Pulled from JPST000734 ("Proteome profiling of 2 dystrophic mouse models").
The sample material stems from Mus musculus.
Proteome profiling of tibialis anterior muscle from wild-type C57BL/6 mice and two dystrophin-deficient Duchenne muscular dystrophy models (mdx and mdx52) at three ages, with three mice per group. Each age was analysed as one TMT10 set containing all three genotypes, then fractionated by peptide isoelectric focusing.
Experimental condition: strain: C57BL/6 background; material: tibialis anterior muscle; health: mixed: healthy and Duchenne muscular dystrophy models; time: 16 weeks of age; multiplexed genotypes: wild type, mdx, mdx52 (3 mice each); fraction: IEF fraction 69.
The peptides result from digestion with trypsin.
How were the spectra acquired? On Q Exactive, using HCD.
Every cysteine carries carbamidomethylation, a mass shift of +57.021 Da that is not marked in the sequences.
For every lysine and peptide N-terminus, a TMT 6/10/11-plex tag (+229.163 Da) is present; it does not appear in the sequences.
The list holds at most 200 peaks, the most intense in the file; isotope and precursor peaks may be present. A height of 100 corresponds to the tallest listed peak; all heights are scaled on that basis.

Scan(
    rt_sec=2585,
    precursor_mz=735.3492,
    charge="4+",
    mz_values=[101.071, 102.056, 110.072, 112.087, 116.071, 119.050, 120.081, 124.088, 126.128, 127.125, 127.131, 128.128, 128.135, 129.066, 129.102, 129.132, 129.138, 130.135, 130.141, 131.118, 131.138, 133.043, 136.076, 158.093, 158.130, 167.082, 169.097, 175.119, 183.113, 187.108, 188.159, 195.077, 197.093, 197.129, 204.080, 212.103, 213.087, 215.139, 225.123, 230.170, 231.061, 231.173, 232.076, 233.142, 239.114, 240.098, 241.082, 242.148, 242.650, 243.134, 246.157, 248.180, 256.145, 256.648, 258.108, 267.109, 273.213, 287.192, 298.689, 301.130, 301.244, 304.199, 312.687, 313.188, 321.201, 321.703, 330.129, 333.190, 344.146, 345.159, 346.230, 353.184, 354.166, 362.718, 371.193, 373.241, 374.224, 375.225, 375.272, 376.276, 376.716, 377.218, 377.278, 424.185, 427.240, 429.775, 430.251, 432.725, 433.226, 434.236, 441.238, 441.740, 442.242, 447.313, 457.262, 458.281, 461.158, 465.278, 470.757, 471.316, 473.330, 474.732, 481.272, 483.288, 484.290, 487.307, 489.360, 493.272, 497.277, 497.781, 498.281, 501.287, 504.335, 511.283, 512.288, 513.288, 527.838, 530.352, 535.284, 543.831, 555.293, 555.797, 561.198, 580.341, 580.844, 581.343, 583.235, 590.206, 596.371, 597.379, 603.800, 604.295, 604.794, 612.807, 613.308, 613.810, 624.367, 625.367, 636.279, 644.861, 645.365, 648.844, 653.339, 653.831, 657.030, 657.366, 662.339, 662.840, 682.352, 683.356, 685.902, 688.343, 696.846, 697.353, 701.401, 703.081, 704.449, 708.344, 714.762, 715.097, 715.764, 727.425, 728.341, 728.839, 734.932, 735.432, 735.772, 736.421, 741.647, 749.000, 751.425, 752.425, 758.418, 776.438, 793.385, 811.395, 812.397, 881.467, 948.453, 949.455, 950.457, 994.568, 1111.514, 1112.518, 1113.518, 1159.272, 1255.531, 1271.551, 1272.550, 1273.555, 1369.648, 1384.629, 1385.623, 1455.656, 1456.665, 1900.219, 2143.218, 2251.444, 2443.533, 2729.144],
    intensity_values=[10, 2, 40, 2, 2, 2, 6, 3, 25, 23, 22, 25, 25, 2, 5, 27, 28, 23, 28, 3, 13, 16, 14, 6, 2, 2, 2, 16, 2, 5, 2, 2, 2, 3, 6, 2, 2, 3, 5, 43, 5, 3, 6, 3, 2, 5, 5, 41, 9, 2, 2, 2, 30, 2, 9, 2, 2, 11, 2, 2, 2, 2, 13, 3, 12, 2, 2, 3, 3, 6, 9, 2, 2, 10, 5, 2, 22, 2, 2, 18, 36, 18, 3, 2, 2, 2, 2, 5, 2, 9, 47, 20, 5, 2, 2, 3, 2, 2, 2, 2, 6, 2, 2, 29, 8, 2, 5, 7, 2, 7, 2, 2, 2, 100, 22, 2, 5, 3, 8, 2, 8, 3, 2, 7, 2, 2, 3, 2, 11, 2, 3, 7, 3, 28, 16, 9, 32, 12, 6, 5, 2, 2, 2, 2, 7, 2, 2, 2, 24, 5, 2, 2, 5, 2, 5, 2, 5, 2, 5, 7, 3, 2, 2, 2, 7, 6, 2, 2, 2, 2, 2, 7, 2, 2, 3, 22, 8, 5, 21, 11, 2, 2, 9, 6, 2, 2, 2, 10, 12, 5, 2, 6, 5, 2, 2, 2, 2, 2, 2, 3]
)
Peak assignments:
175.119: y1
246.157: y2
333.190: y3
434.236: y4
535.284: y5
682.352: y6
811.395: y7
948.453: y8
474.732: y8 2+
1111.514: y9
1271.551: y10
636.279: y10 2+
1384.629: y11
728.341: y12 2+
287.192: b1
374.224: b2
511.283: b3
256.145: b3 2+
624.367: b4
312.687: b4 2+
752.425: b5
376.716: b5 2+
881.467: b6
441.238: b6 2+
497.781: b7 2+
555.293: b8 2+
612.807: b9 2+
662.339: b10 2+
158.093: y1-NH3
793.385: y7-H2O
493.272: b3-H2O
432.725: b6-NH3 2+
603.800: b9-H2O 2+
604.295: b9-NH3 2+
653.339: b10-H2O 2+
653.831: b10-NH3 2+
346.230: a2
483.288: a3
596.371: a4
204.080: int CA-CO
215.139: int EI-CO
225.123: int EI-H2O
231.061: int DD
232.076: int CA
239.114: int HE-CO
240.098: int QE-H2O
242.148: int LQ
243.134: int EI
258.108: int QE
267.109: int HE
301.130: int YH
330.129: int DDV
344.146: int IDD
345.159: int CAI
353.184: int LQE-H2O
371.193: int LQE
461.158: int CYH
590.206: int CYHE
101.071: immonium Q
102.056: immonium E
110.072: immonium H
112.087: immonium R-NH3
120.081: immonium F
133.043: immonium C(cam)
136.076: immonium Y
230.170: cleaved tag
126.128: reporter
127.125: reporter
127.131: reporter
128.128: reporter
128.135: reporter
129.132: reporter
129.138: reporter
130.135: reporter
130.141: reporter
131.138: reporter
231.173: cleaved tag isotope
256.648: b3 2+ isotope
313.188: b4 2+ isotope
375.225: b2 isotope
377.218: b5 2+ isotope
433.226: b6-NH3 2+ isotope
441.740: b6 2+ isotope
442.242: b6 2+ 2nd isotope
484.290: a3 isotope
498.281: b7 2+ isotope
512.288: b3 isotope
513.288: b3 2nd isotope
555.797: b8 2+ isotope
597.379: a4 isotope
604.794: b9-NH3 2+ isotope
613.308: b9 2+ isotope
613.810: b9 2+ 2nd isotope
625.367: b4 isotope
662.840: b10 2+ isotope
683.356: y6 isotope
728.839: y12 2+ isotope
812.397: y7 isotope
949.455: y8 isotope
950.457: y8 2nd isotope
1112.518: y9 isotope
1113.518: y9 2nd isotope
1272.550: y10 isotope
1273.555: y10 2nd isotope
1385.623: y11 isotope
Sequences that fit:
1. GSHLQEIDDVCAICYHEFTTSAR	0.99
Monoisotopic mass: 2937.3588 Da
Matched intensity: 81%
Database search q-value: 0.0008
From protein: E3 ubiquitin-protein ligase RNF139 (Rnf139, Q7TMV1)
Taxon: Mus musculus
Observed mass: 2937.368 Da